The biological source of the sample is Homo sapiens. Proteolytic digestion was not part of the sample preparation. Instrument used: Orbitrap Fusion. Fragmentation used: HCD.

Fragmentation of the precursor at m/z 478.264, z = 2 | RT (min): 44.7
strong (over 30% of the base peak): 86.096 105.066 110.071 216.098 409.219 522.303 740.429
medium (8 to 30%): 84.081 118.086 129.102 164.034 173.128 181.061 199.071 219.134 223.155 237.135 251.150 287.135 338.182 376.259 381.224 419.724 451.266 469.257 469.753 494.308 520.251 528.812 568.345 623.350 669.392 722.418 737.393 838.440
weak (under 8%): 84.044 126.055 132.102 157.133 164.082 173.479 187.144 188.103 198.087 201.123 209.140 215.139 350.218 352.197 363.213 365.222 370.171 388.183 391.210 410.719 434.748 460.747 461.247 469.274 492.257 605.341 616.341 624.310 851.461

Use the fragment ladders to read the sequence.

The neutral mass calculated from the precursor m/z 478.264 and charge 2+ is 954.513 Da.

y ladder, read from the C-terminal end, beginning with water plus a proton (19.018):
y1 118.086: +99.068 = V
y2 219.134: +101.048 = T
y4 469.274: +250.140 = a gap (could be H + L/I, in either order)
y5 568.345: +99.071 = V
y6 669.392: +101.047 = T
y7 740.429: +71.037 = A
From the end of the y ladder to the whole peptide (MH+): 215.09 = a gap (could be N + T, or Q + S, in either order)

Take a proton (1.007) as the start and read the b series from the N-terminus:
b2 216.098: +215.091 = a gap (could be N + T, or Q + S, in either order)
b3 287.135: +71.037 = A
b4 388.183: +101.048 = T
b6 624.310: +236.127 = a gap (could be H + V, in either order)
b7 737.393: +113.083 = L/I
b8 838.440: +101.047 = T
From the last b ion to the whole peptide (MH+ - H2O): 99.07 = V

From b 624.310, y 469.274 and the neutral mass: 137.06 = H

What the steps support is {215.091}ATVHLTV; they leave the rest open. Leu and Ile weigh the same, so both are written L.

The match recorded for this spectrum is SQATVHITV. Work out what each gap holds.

215.091 Da is SQ, whose residues add up to 215.091.
Peptide mass: 954.513 Da (calculated).

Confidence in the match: 0.99
Peak labels:
118.09	y_1
219.13	y_2
469.27	y_4
568.35	y_5
669.39	y_6
740.43	y_7
434.75	y_8²⁺
216.10	b_2
287.14	b_3
388.18	b_4
624.31	b_6
737.39	b_7
838.44	b_8
419.72	b_8²⁺
201.12	y_2-H2O
451.27	y_4-H2O
722.42	y_7-H2O
851.46	y_8-NH3
198.09	b_2-H2O
199.07	b_2-NH3
370.17	b_4-H2O
410.72	b_8-H2O²⁺
188.10	a_2
469.26	precursor-H2O²⁺
469.75	precursor-NH3²⁺
187.14	IT-CO internal
209.14	VH-CO internal
215.14	IT internal
223.16	HI-CO internal
237.14	VH internal
251.15	HI internal
338.18	TVH internal
350.22	VHI internal
352.20	HIT internal
409.22	ATVH internal
84.04	imm Q-NH3
86.10	imm L/I
110.07	imm H